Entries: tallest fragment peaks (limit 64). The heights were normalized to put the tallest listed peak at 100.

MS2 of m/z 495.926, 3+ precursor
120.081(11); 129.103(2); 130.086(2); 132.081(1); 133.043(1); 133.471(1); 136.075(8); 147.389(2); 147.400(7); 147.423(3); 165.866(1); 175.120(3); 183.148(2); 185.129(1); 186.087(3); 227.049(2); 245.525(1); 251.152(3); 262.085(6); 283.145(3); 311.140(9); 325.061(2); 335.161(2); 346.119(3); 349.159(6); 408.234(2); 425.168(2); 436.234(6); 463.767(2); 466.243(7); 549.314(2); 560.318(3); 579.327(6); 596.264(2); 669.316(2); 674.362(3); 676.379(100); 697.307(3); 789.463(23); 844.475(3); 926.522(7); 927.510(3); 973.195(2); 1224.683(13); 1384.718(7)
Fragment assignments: 676.379 is y5, 789.463 is y6, 1224.683 is y10, 136.075 is immonium Y, 926.522 is y7, 466.243 is y3, 1384.718 is y11, 579.327 is y4, 262.085 is b2, 349.159 is b6++, 436.234 is internal ANLH, 175.120 is y1, 697.307 is b6, 251.152 is internal LH, 186.087 is internal AN, 346.119 is internal C[Carbamidomethyl]AN, 669.316 is a6, 463.767 is y7++, 133.043 is immonium C(cam)
Best candidate: TC[Carbamidomethyl]ANLHLPLYQR
Est. probability: 99%
Intensity explained: 73%
Bond coverage: 8 of 11
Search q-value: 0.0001
Protein: Protein ABHD16A isoform X1 (LOC113499751, A0A7E5W6I0)
Location: 171-182
Measured neutral mass: 1484.756 Da

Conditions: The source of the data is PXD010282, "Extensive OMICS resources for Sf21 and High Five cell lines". The study covers Spodoptera frugiperda and Trichoplusia ni. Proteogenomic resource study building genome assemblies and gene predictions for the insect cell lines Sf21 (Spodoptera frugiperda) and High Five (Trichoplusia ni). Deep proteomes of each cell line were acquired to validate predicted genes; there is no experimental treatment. Sample conditions: strain: High Five; material: cells; extract: tryptic peptides, high pH reversed-phase prefractionated; method: MaxQuant Andromeda peak list, HCD FTMS. enzyme=trypsin. Multiply charged fragments may be listed at their singly charged m/z, since the data were charge-deconvoluted.